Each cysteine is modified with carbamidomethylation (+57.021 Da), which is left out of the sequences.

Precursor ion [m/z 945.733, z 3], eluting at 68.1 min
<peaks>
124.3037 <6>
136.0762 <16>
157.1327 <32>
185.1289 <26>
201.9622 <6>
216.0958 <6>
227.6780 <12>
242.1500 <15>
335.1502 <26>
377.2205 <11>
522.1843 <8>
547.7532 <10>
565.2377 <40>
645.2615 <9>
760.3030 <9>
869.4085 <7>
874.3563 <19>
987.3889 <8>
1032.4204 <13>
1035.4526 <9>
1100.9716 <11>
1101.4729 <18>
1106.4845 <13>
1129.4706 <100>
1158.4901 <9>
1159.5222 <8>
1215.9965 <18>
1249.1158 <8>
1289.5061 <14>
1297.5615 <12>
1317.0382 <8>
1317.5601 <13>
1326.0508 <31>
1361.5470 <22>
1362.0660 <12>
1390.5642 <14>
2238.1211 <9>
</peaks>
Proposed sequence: IAGYDDMGPHIFQTCPSANYFDCR 0.99
Mods: only the fixed ones | Molecular formula: C123H175N33O39S3 | Explained intensity: 75% | Backbone bonds with an ion: 14 of 23 | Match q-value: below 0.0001 | Protein's organism: Homo sapiens | Neutral mass: 2834.177 Da | Residues whose order the peaks leave open: G8-Q13, S17-A18, Y20-D22, C23-R24
What each peak is:
<peaks>
124.3037 <6> <?>
136.0762 <16> <immonium Y>
157.1327 <32> <a2>
185.1289 <26> <b2>
201.9622 <6> <?>
216.0958 <6> <?>
227.6780 <12> <?>
242.1500 <15> <b3>
335.1502 <26> <y2>
377.2205 <11> <?>
522.1843 <8> <?>
547.7532 <10> <?>
565.2377 <40> <y9^2>
645.2615 <9> <y10^2>
760.3030 <9> <y5>
869.4085 <7> <?>
874.3563 <19> <y6>
987.3889 <8> <?>
1032.4204 <13> <y8>
1035.4526 <9> <y17^2>
1100.9716 <11> <y18^2>
1101.4729 <18> <y18^2 isotope>
1106.4845 <13> <?>
1129.4706 <100> <y9>
1158.4901 <9> <y19^2>
1159.5222 <8> <?>
1215.9965 <18> <y20^2>
1249.1158 <8> <?>
1289.5061 <14> <y10>
1297.5615 <12> <?>
1317.0382 <8> <y22-H2O^2>
1317.5601 <13> <?>
1326.0508 <31> <y22^2>
1361.5470 <22> <y23^2>
1362.0660 <12> <?>
1390.5642 <14> <y11>
2238.1211 <9> <?>
</peaks>

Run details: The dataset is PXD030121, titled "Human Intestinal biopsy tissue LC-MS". The sample was obtained from Homo sapiens. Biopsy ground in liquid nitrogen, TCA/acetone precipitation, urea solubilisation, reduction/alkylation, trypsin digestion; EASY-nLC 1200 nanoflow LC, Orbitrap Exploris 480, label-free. The sample: material: colon biopsy tissue; clinical group: severe ulcerative colitis; treatment: none (no infliximab history). Peptides were produced with trypsin as the protease. For these measurements the instrument was Orbitrap Exploris 480 and fragmentation was done by HCD.